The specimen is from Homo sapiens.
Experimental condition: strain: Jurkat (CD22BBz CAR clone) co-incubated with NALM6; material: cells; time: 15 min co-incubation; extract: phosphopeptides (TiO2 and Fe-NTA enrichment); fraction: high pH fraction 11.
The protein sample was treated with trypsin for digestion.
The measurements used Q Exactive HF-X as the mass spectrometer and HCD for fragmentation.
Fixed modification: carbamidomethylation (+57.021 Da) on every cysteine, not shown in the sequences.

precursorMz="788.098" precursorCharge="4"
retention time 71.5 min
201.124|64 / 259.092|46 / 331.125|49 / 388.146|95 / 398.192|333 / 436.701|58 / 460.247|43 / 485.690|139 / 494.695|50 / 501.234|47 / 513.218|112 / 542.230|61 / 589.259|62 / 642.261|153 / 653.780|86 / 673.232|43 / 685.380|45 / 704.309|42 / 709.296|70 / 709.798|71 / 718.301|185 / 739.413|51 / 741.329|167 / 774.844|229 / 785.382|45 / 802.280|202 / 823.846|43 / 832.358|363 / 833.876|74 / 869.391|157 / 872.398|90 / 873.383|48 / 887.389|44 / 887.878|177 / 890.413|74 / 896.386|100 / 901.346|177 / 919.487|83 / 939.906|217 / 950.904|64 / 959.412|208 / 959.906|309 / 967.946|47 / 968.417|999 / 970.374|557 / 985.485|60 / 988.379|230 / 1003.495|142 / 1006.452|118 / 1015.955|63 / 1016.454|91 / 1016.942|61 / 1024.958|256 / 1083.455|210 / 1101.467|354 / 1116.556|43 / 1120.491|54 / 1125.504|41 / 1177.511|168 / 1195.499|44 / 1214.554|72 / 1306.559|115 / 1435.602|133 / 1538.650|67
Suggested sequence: K(+4)DS(ph)EEEVSLLGSQDIEEGNHQVEDGCR(+6)
Confidence in the match: 0.99
Next best: none close
Modified residues: a SILAC label on K1, phosphorylation on S3 and a heavy SILAC label on R27
Molecular formula: C116[13C]6H192[2H]4N37O56PS
Backbone bonds with an ion: 20 of 26
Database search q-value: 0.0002
Protein: V-type proton ATPase 116 kDa subunit a 2 (ATP6V0A2, Q9Y487)
Residues whose order the peaks leave open: K1-E5, G25-R27
What each peak is: 398.192: y3, 513.218: y4, 642.261: y5, 741.329: y6, 869.391: y7, 1006.452: y8, 1120.491: y9, 1177.511: y10, 589.259: y10^2, 1306.559: y11, 653.780: y11^2, 1435.602: y12, 718.301: y12^2, 774.844: y13^2, 832.358: y14^2, 896.386: y15^2, 939.906: y16^2, 968.417: y17^2, 1024.958: y18^2, 673.232: b5, 802.280: b6, 901.346: b7, 988.379: b8, 494.695: b8^2, 1101.467: b9, 1214.554: b10, 709.296: y12-H2O^2, 823.846: y14-NH3^2, 887.389: y15-H2O^2, 887.878: y15-NH3^2, 959.412: y17-H2O^2, 959.906: y17-NH3^2, 1015.955: y18-H2O^2, 704.309: b6-H3PO4, 890.413: b8-H3PO4, 970.374: b8-H2O, 485.690: b8-H2O^2, 1003.495: b9-H3PO4, 1083.455: b9-H2O, 542.230: b9-H2O^2, 201.124: int. SL, 259.092: int. EE, 331.125: int. SQD, 388.146: int. GSQD, 709.798: y12-H2O^2 iso1, 1016.454: y18-H2O^2 iso1